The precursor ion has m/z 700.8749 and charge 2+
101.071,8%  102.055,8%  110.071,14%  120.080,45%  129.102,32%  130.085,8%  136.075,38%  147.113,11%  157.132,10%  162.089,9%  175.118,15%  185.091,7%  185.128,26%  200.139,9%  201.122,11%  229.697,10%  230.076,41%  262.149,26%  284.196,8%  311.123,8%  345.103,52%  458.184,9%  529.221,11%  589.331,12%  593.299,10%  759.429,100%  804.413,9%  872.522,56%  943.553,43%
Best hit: NDDLALGLATIER
Certainty: 0.99
Alternatives: none in contention
Formula: C59H101N17O22 | Calculated mass: 1399.7307 Da | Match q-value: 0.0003 | Protein match: Outer membrane protein assembly factor BamD (bamD, Q9KU21) | Protein positions: 80-92 | Organism: Vibrio cholerae | Precursor neutral mass: 1399.735 Da
Peak identities:
immonium E	102.055
int LA-CO	157.132
y1	175.118
int LA	185.128
b2	230.076
int LGL	284.196
b3	345.103
b4	458.184
b5	529.221
y5	589.331
y7	759.429
y8	872.522
y9	943.553

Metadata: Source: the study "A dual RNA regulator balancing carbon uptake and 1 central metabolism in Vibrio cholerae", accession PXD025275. Sampled organism(s): Vibrio cholerae O1 biovar El Tor str. N16961. Experimental condition: material: cell lysate immunoprecipitate; genotype: wild type with empty vector control; treatment: anti-FLAG pull-down; medium: LB; time: mid-log phase. Digested with trypsin. Spectra were recorded on Q Exactive Plus using HCD fragmentation.